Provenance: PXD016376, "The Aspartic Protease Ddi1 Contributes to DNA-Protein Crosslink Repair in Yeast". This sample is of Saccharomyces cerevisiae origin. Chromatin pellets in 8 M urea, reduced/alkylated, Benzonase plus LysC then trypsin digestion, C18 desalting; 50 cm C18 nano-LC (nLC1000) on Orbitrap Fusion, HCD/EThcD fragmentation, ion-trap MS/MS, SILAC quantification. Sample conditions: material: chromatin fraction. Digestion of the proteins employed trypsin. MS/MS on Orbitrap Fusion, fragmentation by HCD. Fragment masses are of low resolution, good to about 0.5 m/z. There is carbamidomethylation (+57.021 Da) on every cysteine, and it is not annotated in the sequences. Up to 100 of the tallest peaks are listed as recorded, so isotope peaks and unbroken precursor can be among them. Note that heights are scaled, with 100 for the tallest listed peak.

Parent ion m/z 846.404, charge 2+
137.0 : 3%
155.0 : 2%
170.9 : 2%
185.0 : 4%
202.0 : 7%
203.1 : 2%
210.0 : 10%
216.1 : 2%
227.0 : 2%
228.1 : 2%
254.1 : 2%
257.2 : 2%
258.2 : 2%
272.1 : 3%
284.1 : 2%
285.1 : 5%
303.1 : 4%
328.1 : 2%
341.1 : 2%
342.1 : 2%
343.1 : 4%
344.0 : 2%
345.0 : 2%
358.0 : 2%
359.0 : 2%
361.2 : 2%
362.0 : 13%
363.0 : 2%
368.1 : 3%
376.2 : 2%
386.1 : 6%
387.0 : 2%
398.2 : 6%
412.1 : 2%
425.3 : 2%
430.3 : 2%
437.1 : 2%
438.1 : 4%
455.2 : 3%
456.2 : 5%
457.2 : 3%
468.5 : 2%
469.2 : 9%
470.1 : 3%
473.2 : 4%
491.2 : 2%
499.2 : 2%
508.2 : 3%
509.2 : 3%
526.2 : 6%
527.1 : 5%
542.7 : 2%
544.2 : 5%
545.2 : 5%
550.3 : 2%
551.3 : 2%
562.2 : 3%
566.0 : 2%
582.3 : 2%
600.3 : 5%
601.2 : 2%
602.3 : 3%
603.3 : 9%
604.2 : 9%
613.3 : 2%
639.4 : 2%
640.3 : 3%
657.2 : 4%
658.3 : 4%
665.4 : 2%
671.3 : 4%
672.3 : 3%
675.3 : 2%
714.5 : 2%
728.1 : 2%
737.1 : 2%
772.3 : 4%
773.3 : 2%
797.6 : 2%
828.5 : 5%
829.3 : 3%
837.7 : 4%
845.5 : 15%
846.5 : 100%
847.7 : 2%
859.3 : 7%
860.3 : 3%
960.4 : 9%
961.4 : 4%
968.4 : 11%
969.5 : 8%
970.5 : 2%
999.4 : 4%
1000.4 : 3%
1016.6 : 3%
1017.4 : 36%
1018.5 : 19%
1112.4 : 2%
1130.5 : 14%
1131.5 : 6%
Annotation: y1-H2O at 137.0, y1 at 155.0, b2-NH3 at 185.0, b2 at 202.0, y2 at 284.1, b3-H2O at 285.1, b3 at 303.1, a4 at 376.2, b4-H2O at 386.1, y3 at 398.2, y8++ at 430.3, y4 at 469.2, y4 13C at 470.1, b5-H2O at 473.2, b5 at 491.2, y10++ at 509.2, b6-H2O at 544.2, b6 at 562.2, y5-H2O at 582.3, y5 at 600.3, b7-H2O at 657.2, b7-NH3 at 658.3, y6 at 671.3, b7 at 675.3, y7 at 772.3, y7 13C at 773.3, y8 at 859.3, y8 13C at 860.3, y9 at 960.4, y9 13C at 961.4, y10-H2O at 999.4, y10 at 1017.4, y10 13C at 1018.5, y11 at 1130.5, y11 13C at 1131.5
Suggested sequence: SNTTSALGTSTAMANEK[Label:13C(6)15N(2)] (confident, 99%)
Formula: C60[13C]6H114N18[15N]2O29S
Monoisotopic mass: 1690.7923 Da
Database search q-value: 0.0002
Source protein: mRNA export factor GLE2 (GLE2, P40066)
Stretches of unproven order: S1-N2, T4-S5